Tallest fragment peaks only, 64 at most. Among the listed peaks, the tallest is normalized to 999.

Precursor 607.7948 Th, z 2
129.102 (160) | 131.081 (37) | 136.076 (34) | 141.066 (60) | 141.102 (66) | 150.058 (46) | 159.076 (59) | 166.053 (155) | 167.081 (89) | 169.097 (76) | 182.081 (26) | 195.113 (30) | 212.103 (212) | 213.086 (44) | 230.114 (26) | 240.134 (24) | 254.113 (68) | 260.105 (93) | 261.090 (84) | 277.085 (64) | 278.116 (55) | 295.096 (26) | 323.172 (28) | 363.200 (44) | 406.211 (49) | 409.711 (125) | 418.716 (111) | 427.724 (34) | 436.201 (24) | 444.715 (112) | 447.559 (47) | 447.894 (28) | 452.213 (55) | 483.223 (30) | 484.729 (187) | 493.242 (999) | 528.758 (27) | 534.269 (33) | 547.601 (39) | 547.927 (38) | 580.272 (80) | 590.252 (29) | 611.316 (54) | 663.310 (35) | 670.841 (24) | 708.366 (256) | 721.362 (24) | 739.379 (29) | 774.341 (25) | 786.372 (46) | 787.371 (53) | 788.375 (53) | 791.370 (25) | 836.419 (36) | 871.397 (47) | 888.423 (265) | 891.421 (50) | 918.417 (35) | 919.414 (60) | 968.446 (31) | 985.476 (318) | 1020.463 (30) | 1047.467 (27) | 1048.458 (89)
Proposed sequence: ASAPPQEQKQM
ID confidence: 99%
Alternatives: none
Molecular formula: C50H83N15O18S | Calculated monoisotopic mass: 1213.5761 Da | Precursor mass error: -0.9 ppm | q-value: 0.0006 | Protein match: Polyadenylate-binding protein 1 (PABPC1, P11940) | Residues: 551-561 | Taxon: Homo sapiens | Termini: one end was not made by the enzyme | Order not fixed by the main ion series: A1-S2
Annotated peaks: y1 +M (150.058), y2 +Q (278.116), y3 +K (406.211), y4 +Q (534.269), y5 +E (663.310), y6 +Q (791.370), y7 +P (888.423), y7(2+) (444.715), y8 +P (985.476), y8(2+) (493.242), y9(2+) +A (528.758), b2 +AS (159.076), b3 +A (230.114), y2-H2O (260.105), y2-NH3 (261.090), y6-NH3 (774.341), y7-NH3 (871.397), y7-NH3(2+) (436.201), y8-NH3 (968.446), y8-NH3(2+) (484.729), b2-H2O (141.066), b3-H2O (212.103), a2 (131.081), AP-CO internal (141.102), AP internal (169.097), PP internal (195.113), PPQ internal (323.172), PPQE internal (452.213), PQEQ internal (483.223), PPQEQ internal (580.272), PQEQK internal (611.316), PPQEQK internal (708.366)

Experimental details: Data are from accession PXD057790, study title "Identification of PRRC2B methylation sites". The sample analysed here came from Homo sapiens. Sample conditions: strain: HEK 293T; extract: chymotrypsin digest. Digestion protease: chymotrypsin. Acquisition: HCD on Q Exactive.